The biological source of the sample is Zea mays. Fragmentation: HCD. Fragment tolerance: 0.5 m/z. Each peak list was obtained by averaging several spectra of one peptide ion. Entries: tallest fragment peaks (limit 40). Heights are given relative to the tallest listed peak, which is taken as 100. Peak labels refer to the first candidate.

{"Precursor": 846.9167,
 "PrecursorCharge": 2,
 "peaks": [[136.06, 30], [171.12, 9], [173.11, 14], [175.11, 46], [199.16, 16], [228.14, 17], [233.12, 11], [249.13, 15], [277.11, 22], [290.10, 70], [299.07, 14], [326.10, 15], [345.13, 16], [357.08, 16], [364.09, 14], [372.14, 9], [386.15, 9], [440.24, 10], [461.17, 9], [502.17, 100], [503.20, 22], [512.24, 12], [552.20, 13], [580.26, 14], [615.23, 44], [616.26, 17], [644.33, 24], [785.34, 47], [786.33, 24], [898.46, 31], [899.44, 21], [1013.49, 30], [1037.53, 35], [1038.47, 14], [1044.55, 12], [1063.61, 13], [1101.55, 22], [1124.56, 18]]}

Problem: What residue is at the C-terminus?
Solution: R, arginine.

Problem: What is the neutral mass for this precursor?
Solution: 1691.819 Da = 2 × (m/z − 1.00728).

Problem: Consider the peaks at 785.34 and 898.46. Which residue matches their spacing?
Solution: Gap 113.12: leucine or isoleucine (L/I), residue mass 113.08.

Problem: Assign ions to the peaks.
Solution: y1 175.11, y2 290.10, y4 502.17, y4 13C 503.20, b5 552.20, y5 615.23, y5 13C 616.26, y7 785.34, y7 13C 786.33, y8 898.46, y8 13C 899.44, y9 1013.49, y10-NH3 1124.56

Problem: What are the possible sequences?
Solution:
* SFGM[Oxidation]LQDLGIIPDDR (0.99)

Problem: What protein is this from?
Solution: Pentatricopeptide repeat-containing protein ATP4, chloroplastic (ATP4, B4F8Z1), residues 469 to 483.

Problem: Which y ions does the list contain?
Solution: y1, y2, y4, y5, y7, y8 and y9.

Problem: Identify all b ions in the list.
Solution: b5.

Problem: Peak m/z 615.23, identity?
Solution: Ion y5 is the peak at m/z 615.23: the last 5 residues (IPDDR), charge 1+.